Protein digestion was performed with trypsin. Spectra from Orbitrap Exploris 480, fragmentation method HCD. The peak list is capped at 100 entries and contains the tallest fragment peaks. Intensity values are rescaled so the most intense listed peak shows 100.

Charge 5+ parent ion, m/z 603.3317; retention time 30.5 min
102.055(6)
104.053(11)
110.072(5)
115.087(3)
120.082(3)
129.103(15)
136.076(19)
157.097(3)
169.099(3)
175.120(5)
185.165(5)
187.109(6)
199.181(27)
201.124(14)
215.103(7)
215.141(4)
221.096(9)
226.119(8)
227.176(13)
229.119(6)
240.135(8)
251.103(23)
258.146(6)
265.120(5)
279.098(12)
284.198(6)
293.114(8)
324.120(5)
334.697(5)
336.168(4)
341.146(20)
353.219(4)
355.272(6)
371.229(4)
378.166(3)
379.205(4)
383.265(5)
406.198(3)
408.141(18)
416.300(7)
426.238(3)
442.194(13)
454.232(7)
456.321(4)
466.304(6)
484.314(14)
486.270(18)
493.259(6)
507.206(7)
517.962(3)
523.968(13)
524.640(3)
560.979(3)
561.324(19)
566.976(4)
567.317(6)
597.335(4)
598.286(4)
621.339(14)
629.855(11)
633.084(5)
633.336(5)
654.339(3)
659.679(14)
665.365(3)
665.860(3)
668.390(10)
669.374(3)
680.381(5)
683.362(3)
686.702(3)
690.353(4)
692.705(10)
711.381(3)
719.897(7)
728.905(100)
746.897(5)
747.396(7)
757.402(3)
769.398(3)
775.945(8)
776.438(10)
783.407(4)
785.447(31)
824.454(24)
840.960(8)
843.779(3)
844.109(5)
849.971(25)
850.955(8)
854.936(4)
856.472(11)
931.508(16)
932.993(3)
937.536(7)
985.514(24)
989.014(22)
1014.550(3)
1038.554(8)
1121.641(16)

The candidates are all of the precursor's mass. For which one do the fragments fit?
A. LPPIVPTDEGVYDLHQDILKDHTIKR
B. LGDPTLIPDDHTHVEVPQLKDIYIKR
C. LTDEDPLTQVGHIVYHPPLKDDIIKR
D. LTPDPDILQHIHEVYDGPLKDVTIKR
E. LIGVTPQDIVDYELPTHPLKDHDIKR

Result: E, LIGVTPQDIVDYELPTHPLKDHDIKR.

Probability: 0.99
Labelled peaks:
102.055  imm. E
110.072  imm. H
129.103  int. GV-CO
136.076  imm. Y
157.097  int. GV
175.120  y1
187.109  int. VD-CO
199.181  a2
201.124  int. VT
215.103  int. VD
226.119  int. PQ
227.176  b2
229.119  int. DI
240.135  int. GVT-H2O
251.103  int. DY-CO
258.146  int. GVT
265.120  int. YE-CO
279.098  int. DY
284.198  b3
293.114  int. YE
334.697  y5 2+
336.168  int. PTH
341.146  int. PQD
355.272  a4
371.229  int. IGVT
378.166  int. VDY
383.265  b4
406.198  int. YEL
408.141  int. DYE
416.300  y3
426.238  int. VTPQ
442.194  int. TPQD
454.232  int. PQDI
456.321  a5
466.304  b5-H2O
484.314  b5
486.270  y12 3+
507.206  int. VDYE
523.968  y13 3+
561.324  y9 2+
566.976  y14 3+
621.339  y15 3+
629.855  y10 2+
659.679  y16 3+
668.390  y5
680.381  y11 2+
692.705  y17 3+
719.897  y12-H2O 2+
728.905  y12 2+
776.438  y13-H2O 2+
783.407  y6
785.447  y13 2+
824.454  b8
840.960  y14-H2O 2+
843.779  y21 3+
844.109  y21 3+ isotope
849.971  y14 2+
931.508  y15 2+
937.536  b9
989.014  y16 2+
1038.554  y17 2+
1121.641  y9